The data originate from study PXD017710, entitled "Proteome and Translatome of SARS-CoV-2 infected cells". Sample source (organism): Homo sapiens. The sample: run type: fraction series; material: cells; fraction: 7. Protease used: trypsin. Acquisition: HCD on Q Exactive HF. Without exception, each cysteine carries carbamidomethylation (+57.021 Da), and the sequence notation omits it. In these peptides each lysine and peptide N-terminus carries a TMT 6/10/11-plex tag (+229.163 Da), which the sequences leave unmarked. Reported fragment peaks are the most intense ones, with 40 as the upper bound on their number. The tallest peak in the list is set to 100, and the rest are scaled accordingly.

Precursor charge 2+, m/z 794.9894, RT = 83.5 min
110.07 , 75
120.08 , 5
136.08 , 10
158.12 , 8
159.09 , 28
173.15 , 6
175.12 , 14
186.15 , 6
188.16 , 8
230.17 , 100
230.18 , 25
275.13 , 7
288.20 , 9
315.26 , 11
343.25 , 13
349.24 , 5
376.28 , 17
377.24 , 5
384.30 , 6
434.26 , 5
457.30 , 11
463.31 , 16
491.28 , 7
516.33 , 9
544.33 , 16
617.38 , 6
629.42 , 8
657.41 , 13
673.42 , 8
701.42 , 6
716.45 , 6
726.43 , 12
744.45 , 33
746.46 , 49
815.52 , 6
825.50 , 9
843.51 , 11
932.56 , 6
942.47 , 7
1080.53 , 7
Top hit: LNSLSVPSVSK
Match confidence: 99%
Mods: only the fixed ones
Elemental formula: C65[13C]8H127N15[15N]2O21
Precursor error: +2.6 ppm
Protein match: Guided entry of tail-anchored proteins factor CAMLG (CAMLG, P49069)
Position in protein: 73-83
Species: Homo sapiens
Measured neutral mass: 1587.964 Da
Stretches of unproven order: P7-V9
Ions assigned:
ion	m/z
intact tag	230.17
a1+	315.26
b1+	343.25
y1+	376.28
b2+	457.30
y2+	463.31
a3+	516.33
b3+	544.33
a4+	629.42
b4+	657.41
a5+	716.45
b5-H2O+	726.43
b5+	744.45
y5+	746.46
a6+	815.52
b6-H2O+	825.50
b6+	843.51
y7+	932.56